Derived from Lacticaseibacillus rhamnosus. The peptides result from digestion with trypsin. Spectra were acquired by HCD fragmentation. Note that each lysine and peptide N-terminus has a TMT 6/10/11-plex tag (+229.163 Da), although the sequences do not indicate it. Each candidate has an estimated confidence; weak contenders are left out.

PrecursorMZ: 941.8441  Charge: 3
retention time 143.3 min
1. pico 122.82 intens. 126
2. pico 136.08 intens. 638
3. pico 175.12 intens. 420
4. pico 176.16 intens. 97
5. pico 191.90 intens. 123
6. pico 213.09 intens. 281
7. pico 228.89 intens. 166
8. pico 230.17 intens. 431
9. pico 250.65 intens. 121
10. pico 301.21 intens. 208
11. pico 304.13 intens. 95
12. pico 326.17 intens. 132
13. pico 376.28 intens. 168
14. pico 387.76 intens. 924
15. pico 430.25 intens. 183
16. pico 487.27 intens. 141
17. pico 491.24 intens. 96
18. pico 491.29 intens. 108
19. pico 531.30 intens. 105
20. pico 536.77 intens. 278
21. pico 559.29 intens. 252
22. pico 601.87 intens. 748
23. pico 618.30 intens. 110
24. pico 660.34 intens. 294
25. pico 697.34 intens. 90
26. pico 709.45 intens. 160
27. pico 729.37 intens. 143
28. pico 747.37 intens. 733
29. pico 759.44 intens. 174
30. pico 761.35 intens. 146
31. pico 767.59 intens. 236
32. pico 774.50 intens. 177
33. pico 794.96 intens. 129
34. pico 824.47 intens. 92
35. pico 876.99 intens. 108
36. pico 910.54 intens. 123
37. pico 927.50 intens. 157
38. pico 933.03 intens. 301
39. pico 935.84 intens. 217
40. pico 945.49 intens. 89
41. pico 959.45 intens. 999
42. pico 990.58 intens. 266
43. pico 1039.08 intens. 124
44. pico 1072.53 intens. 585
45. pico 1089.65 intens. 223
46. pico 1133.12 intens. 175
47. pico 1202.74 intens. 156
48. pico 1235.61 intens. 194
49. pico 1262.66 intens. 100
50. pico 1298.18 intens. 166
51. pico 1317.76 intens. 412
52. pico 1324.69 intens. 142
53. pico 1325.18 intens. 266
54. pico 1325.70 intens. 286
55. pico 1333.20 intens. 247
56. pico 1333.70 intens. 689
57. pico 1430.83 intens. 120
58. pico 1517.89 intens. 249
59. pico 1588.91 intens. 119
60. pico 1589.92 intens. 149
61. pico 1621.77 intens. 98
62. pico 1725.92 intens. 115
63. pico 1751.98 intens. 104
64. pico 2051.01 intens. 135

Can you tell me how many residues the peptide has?
Its length is 21 residues.

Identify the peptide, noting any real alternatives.
AEETSPDLYASIDLVTDKLER
Reliability: very high
Next best: nothing close

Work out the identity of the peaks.
immonium Y = 136.08, y1 = 175.12, internal-PD = 213.09, whole tag = 230.17, b1 = 301.21, internal-PDL = 326.17, y4 2+ = 387.76, b2 = 430.25, a3 = 531.30, b3 = 559.29, y8 2+ = 601.87, b4 = 660.34, b5-H2O = 729.37, b5 = 747.37, y11 2+ = 759.44, y4 = 774.50, y12 2+ = 794.96, y14 2+ = 933.03, precursor-H2O 3+ = 935.84, b7 = 959.45, y6 = 990.58, y16 2+ = 1039.08, b8 = 1072.53, y7 = 1089.65, y18 2+ = 1133.12, y8 = 1202.74, b9 = 1235.61, y9 = 1317.76, y10 = 1430.83, y11 = 1517.89, y12 = 1588.91, y12 isotope = 1589.92, b13 = 1621.77, y13 = 1751.98

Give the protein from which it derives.
Ribosome hibernation promoting factor (raiA, A0A0D6UBL9), residues 67 to 87.

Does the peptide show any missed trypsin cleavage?
Yes: after K18 (1 in all).

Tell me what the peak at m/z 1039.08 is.
m/z 1039.08 is y16 2+: the last 16 residues (PDLYASIDLVTDKLER), charge 2+.

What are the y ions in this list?
y1, y4, y6, y7, y8, y9, y10, y11, y12, y13, y14, y16 and y18.